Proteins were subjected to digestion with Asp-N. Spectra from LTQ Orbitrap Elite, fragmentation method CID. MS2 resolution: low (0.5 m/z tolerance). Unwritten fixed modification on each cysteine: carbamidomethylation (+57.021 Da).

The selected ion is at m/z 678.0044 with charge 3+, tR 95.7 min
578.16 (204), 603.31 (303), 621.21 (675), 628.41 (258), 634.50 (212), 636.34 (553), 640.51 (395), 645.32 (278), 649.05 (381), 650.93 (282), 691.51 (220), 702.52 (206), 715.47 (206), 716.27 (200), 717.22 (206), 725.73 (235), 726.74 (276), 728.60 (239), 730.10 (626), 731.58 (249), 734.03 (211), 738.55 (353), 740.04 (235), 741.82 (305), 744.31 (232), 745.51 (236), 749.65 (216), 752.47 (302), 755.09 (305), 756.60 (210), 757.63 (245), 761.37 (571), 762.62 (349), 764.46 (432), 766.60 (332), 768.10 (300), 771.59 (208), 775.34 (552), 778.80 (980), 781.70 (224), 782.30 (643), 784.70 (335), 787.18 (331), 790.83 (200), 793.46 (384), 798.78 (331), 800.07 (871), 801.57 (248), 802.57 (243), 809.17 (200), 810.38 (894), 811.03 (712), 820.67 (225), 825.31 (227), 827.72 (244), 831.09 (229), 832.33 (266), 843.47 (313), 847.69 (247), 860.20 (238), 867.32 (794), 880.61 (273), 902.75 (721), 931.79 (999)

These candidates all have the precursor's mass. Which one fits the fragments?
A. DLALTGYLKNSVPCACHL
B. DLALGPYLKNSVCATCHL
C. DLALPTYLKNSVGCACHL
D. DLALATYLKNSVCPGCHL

B = DLALGPYLKNSVCATCHL. Totals of matched b and y ions: 9 for A, 11 for B, 7 for C and 7 for D.

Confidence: 99%
Peak assignments:
636.34 b12^2
761.37 y6
810.38 y14^2
843.47 b8
860.20 y7
867.32 y15^2
902.75 y16^2